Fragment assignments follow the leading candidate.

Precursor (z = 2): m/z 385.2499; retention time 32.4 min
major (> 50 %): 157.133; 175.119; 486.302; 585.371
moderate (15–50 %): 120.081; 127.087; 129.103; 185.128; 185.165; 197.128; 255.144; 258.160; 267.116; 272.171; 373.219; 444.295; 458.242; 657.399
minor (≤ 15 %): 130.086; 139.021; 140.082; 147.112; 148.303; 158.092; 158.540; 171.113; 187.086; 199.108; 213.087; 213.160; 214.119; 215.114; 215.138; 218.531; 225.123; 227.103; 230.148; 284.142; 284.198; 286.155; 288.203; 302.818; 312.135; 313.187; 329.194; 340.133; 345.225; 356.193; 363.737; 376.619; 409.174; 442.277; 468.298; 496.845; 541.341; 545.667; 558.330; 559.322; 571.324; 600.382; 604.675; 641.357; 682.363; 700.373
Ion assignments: 175.12 y1; 272.17 y2; 373.22 y3; 486.30 y4; 585.37 y5; 185.13 b2; 284.20 b3; 158.09 y1-NH3; 255.14 y2-NH3; 356.19 y3-NH3; 157.13 a2; 171.11 internal TP-CO; 185.17 internal LV-CO; 197.13 internal IT-H2O; 199.11 internal TP; 213.16 internal LV; 215.14 internal IT
Leading candidate: ALVITPR
Certainty: 98%
Close rivals: none
Chemical formula: C35H64N10O9
Precursor mass error: -0.7 ppm
Explained intensity: 51%
Backbone bonds with an ion: 5 of 6
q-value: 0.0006
From protein: Exported protein (PMI2664, B4EY32)
Species: Proteus mirabilis
Precursor neutral mass: 768.485 Da
Order not shown by the fragments: A1-L2

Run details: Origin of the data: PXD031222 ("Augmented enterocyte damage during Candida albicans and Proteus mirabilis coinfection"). The study covers Candida albicans and Proteus mirabilis HI4320. The sample: strain: HI4320; medium: KBM cell culture medium; treatment: none (unconditioned medium); time: 5 h. The protein sample was treated with trypsin for digestion. Run on Q Exactive HF.